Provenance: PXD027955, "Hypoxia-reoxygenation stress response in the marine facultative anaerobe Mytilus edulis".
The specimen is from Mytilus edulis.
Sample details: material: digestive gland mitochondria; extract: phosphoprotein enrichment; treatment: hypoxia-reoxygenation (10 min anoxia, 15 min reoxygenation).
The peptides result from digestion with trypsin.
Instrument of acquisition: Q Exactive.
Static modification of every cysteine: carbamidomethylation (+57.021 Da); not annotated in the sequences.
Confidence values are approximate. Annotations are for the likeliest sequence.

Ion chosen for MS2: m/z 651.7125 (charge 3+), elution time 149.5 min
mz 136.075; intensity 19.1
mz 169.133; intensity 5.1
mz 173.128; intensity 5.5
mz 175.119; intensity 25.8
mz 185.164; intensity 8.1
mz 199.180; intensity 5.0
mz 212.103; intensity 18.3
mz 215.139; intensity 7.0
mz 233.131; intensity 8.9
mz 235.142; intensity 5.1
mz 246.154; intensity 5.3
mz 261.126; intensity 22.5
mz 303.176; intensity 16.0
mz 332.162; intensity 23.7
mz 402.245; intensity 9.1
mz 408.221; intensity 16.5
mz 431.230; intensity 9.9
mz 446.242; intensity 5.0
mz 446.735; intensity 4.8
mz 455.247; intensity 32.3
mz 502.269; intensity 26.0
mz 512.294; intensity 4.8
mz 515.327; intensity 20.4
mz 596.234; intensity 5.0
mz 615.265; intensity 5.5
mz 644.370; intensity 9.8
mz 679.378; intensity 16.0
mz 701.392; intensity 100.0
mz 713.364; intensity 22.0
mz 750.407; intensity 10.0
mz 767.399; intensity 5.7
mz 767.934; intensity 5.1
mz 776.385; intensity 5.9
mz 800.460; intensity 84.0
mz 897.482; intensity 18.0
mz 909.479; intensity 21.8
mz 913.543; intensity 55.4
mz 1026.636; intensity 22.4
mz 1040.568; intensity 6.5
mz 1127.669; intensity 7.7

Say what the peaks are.
175.119 (y1 +R), 246.154 (y2 +A), 303.176 (y3 +G), 402.245 (y4 +V), 515.327 (y5 +L), 644.370 (y6 +E), 701.392 (y7 +G), 800.460 (y8 +V), 913.543 (y9 +L), 1026.636 (y10 +I), 1127.669 (y11 +T), 261.126 (b2 +M[Oxidation]L), 332.162 (b3 +A), 431.230 (b4 +V), 502.269 (b5 +A), 713.364 (b7 +PN), 1040.568 (b10 +LTI), 909.479 (b9-H2O), 233.131 (a2), 212.103 (internal PN), 215.139 (internal LT)

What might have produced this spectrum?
{"M[Oxidation]LAVAPNLTILVGELVGAR": "99%"}

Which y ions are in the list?
y1, y2, y3, y4, y5, y6, y7, y8, y9, y10 and y11.

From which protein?
NOP58 (MEDL_8403, A0A8S3QF64), residues 112 to 130.

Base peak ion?
The signal at m/z 701.392 is annotated y7: the last 7 residues (GELVGAR), charge 1+.

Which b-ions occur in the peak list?
b2, b3, b4, b5, b7 and b10.